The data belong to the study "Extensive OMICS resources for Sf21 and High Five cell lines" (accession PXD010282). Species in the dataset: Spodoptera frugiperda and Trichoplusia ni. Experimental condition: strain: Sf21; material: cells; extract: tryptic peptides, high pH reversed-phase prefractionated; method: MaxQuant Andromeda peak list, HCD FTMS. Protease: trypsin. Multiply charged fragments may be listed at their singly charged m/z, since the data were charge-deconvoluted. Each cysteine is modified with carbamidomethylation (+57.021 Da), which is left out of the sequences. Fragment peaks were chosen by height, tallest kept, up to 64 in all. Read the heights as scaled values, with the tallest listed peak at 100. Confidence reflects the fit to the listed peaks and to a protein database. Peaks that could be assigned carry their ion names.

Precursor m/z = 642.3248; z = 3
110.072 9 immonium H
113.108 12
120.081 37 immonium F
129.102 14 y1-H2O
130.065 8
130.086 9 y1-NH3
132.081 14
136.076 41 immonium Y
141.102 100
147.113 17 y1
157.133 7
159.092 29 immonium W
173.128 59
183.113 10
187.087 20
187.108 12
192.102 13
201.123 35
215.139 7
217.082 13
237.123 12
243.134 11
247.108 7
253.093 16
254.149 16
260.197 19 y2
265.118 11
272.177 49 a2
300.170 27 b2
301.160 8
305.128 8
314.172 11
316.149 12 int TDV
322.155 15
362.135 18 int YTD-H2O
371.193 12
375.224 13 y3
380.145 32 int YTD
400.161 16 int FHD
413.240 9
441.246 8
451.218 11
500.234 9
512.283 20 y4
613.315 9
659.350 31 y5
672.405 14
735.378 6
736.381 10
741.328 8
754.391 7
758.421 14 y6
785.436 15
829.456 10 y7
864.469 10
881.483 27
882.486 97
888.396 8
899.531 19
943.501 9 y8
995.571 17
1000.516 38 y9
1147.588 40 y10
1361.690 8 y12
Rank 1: IWYTDVFGNAVFHDLK
Confidence in the match: 99%
Modifications: none | Elemental formula: C93H129N21O24 | Theoretical neutral mass: 1923.9519 Da | Intensity explained: 42% | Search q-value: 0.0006 | Protein match: Ubiquitin-protein ligase E3A (LOC118263371, A0A2H1VIH1) | Protein's organism: Spodoptera frugiperda | Stretches of unproven order: I1-W2, Y3-T4, D5-V6